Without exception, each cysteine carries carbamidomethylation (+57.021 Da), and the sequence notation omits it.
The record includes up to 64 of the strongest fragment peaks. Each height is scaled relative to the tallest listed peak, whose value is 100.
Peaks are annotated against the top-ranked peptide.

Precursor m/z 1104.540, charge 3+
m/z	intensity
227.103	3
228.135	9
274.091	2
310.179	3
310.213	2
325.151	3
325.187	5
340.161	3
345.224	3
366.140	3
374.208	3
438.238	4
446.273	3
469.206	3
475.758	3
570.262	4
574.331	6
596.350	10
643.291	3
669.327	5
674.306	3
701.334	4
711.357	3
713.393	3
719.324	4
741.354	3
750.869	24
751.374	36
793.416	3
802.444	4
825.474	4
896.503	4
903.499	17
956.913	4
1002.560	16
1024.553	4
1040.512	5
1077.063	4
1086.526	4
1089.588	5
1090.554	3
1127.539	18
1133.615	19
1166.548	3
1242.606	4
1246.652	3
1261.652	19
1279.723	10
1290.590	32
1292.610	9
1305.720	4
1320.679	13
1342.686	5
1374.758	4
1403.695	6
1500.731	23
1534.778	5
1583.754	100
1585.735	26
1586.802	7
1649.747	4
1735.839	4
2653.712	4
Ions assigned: 310.179 (y2 +YK); 570.262 (y4 +EM); 669.327 (y5 +V); 1040.512 (y8 +EEI); 1127.539 (y9 +S); 1290.590 (y10 +Y); 1403.695 (y11 +I); 1500.731 (y12 +P); 750.869 (y12^2); 1342.686 (y22-17^2); 325.187 (int. INP); 374.208 (int. PIY); 719.324 (int. PIYSEE); 751.374 (y12^2 M+1)
Interpretation: (+43.01)-YSGLFCVVINPYKNLPIYSEEIVEMYK
Conf.: 90%
Modifications: carbamylation on the N-terminus | Theoretical neutral mass: 3310.6294 Da | Explained intensity: 31% | From protein: Myosin-9 (MYH9, P35579) | Residues: 113-139 | Organism: Homo sapiens | Observed mass: 3310.598 Da | Stretches of unproven order: Y1-L15, E20-I22, E24-M25, Y26-K27

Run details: The analysed material came from Homo sapiens. The sample: material: colon mucosa biopsy; clinical group: rheumatoid arthritis, gastrointestinal healthy; method: label-free LC-MS/MS, Q Exactive Plus, positive DDA. The spectra were recorded with HCD fragmentation.